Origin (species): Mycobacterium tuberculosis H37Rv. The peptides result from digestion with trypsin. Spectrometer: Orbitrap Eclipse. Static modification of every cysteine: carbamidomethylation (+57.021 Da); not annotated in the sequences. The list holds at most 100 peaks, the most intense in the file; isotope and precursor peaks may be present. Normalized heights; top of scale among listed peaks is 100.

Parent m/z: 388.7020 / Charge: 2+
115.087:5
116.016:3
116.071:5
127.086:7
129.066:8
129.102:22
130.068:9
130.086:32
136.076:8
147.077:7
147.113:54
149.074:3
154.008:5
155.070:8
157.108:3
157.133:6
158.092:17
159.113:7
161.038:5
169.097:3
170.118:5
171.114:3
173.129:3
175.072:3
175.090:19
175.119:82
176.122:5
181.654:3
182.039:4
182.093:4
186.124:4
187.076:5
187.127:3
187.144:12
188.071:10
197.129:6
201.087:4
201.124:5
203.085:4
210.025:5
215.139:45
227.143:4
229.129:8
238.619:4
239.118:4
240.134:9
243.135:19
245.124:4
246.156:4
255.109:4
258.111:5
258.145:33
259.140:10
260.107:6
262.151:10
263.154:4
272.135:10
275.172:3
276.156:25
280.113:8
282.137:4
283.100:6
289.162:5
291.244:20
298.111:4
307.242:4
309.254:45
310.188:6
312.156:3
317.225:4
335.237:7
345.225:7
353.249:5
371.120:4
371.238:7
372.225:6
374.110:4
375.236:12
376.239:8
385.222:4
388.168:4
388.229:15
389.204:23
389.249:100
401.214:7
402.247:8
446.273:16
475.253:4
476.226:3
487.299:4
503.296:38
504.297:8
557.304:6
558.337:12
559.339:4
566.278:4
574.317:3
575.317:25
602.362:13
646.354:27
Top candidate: EAETGIR as its M+1 isotope
Assignment confidence: leaning, 75%
Next best: AMVAEGAK, doubtful, 15%
More than one peptide fits the precursor and some of the fragments.
Peak annotations, assuming the first: 175.12 is y1 | 646.35 is y6 | 575.32 is y5 | 158.09 is y1-NH3 | 446.27 is y4 | 345.23 is y3 | 557.30 is y5-H2O | 176.12 is y1 M+1 | 201.09 is b2 | 157.11 is y1-H2O